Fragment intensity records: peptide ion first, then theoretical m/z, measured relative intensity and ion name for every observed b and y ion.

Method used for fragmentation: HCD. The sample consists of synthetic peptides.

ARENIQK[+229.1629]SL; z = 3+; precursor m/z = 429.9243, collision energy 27
535.32 | 999 b7^2
471.23 | 539 b4
576.39 | 440 y3
219.13 | 290 y2
578.84 | 230 b8^2
584.32 | 220 b5
132.10 | 170 y1
704.45 | 120 y4
292.66 | 70 b5^2
236.12 | 20 b4^2

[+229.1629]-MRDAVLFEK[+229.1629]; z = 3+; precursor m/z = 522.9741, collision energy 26
652.39 | 999 y3
505.32 | 679 y2
458.27 | 659 b6^2
531.80 | 619 b7^2
316.67 | 480 b3^2
376.28 | 450 y1
596.32 | 400 b8^2
765.47 | 330 y4
935.58 | 240 y6
401.73 | 200 b5^2
326.70 | 160 y3^2
802.44 | 140 b5
915.53 | 130 b6
352.19 | 80 b4^2
383.24 | 80 y4^2
864.54 | 50 y5

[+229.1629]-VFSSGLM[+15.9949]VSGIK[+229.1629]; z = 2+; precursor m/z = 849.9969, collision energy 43
329.24 | 999 b1
376.28 | 609 y1
707.39 | 500 b5
476.31 | 390 b2
546.38 | 260 y3
563.34 | 250 b3
633.41 | 240 y4
820.48 | 240 b6
650.37 | 200 b4
489.36 | 120 y2
732.48 | 110 y5

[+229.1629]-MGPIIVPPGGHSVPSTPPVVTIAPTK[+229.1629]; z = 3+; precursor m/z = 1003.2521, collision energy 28
736.42 | 999 b13^2
626.40 | 770 y10^2
686.88 | 722 b12^2
1251.79 | 650 y10
840.52 | 626 b6
1536.92 | 578 y13
574.38 | 373 y3
878.98 | 373 b16^2
643.37 | 301 b11^2
768.96 | 277 y13^2
1084.62 | 277 y20^2
645.41 | 265 y4
859.55 | 205 y6
741.45 | 144 b5
1471.83 | 120 b13
958.61 | 96 y7
1154.73 | 96 y9
1217.69 | 96 b23^2
758.50 | 84 y5
828.46 | 84 b15^2
418.23 | 60 b2
361.21 | 48 b1
376.28 | 48 y1
628.37 | 48 b4
1025.57 | 48 b19^2
1075.11 | 48 b20^2
1134.15 | 48 y21^2
1352.84 | 48 y11
784.94 | 36 b14^2
818.50 | 36 y14^2
930.54 | 36 y16^2
1125.63 | 36 b21^2
1148.67 | 36 b10
1182.17 | 36 b22^2
1372.76 | 36 b12
1756.96 | 36 b16
676.92 | 24 y11^2
987.56 | 24 y18^2
1091.65 | 24 b9
1285.73 | 24 b11
1324.27 | 24 y25^2
1635.99 | 24 y14

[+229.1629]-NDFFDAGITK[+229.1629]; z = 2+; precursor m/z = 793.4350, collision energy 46
459.24 | 999 b2
868.40 | 410 b5
344.21 | 290 b1
376.28 | 230 y1
477.32 | 200 y2
606.31 | 190 b3
996.46 | 100 b7
718.47 | 90 y5
753.38 | 80 b4
939.44 | 80 b6
647.43 | 60 y4
590.41 | 30 y3
833.49 | 30 y6

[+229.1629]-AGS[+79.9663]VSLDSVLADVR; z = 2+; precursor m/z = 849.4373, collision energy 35
274.19 | 999 y2
175.12 | 250 y1
759.44 | 220 y7
301.21 | 140 b1
358.23 | 60 b2
1074.58 | 60 y10
1173.65 | 60 y11
1424.69 | 40 b12
573.34 | 30 y5
874.46 | 30 y8
987.55 | 30 y9
389.21 | 20 y3
460.25 | 20 y4
939.44 | 20 b7
1238.62 | 20 b10

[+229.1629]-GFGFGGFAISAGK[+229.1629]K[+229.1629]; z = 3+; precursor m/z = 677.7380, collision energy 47
752.39 | 999 b6
491.28 | 819 b3
287.19 | 759 b1
376.28 | 689 y1
899.46 | 500 b7
434.26 | 410 b2
695.37 | 370 b5
638.35 | 330 b4
970.50 | 320 b8
948.62 | 260 y5
790.56 | 210 y3
474.82 | 140 y5^2
861.59 | 120 y4
431.30 | 90 y4^2
531.36 | 80 y6^2
733.53 | 80 y2
395.78 | 60 y3^2
1061.71 | 60 y6
1083.58 | 60 b9
566.88 | 40 y7^2
1170.61 | 40 b10
367.27 | 30 y2^2
1132.75 | 30 y7

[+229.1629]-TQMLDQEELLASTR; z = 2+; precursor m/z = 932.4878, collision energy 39
818.43 | 999 b5
1046.55 | 939 y9
590.32 | 689 b3
459.28 | 679 b2
175.12 | 609 y1
331.22 | 529 b1
1204.57 | 500 b8
703.40 | 490 b4
660.40 | 410 y6
789.45 | 360 y7
946.49 | 290 b6
1317.66 | 290 b9
1161.57 | 270 y10
1405.70 | 270 y12
1075.53 | 260 b7
1274.66 | 260 y11
918.49 | 240 y8
363.20 | 220 y3
434.24 | 190 y4
547.32 | 150 y5
1533.76 | 120 y13

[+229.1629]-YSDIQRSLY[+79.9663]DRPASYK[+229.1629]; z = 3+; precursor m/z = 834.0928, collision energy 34
475.78 | 999 y6^2
595.29 | 969 b3
794.46 | 649 y5
376.28 | 360 y1
393.23 | 270 b1
775.86 | 220 b10^2
626.37 | 190 y3
950.56 | 170 y6
539.34 | 140 y2
708.38 | 130 b4
754.87 | 130 y10^2
836.44 | 120 b5
480.27 | 110 b2
853.91 | 110 b11^2
953.49 | 110 y13^2
496.77 | 100 b6^2
832.92 | 90 y11^2
697.41 | 60 y4
992.54 | 60 b6
397.73 | 40 y5^2
533.30 | 40 y7^2
718.34 | 40 b9^2
596.83 | 30 b8^2
654.81 | 30 y8^2
711.36 | 30 y9^2
1054.52 | 30 y15^2
1079.57 | 30 b7
1550.71 | 30 b10

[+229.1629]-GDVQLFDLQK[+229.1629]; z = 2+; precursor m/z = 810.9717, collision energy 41
402.22 | 999 b2
629.35 | 569 b4
376.28 | 310 y1
501.29 | 300 b3
1004.53 | 250 b7
617.42 | 240 y3
742.43 | 180 b5
504.33 | 160 y2
287.19 | 90 b1
732.45 | 80 y4
879.51 | 70 y5
889.50 | 60 b6
992.60 | 40 y6
1117.61 | 30 b8
1219.72 | 10 y8
1245.67 | 10 b9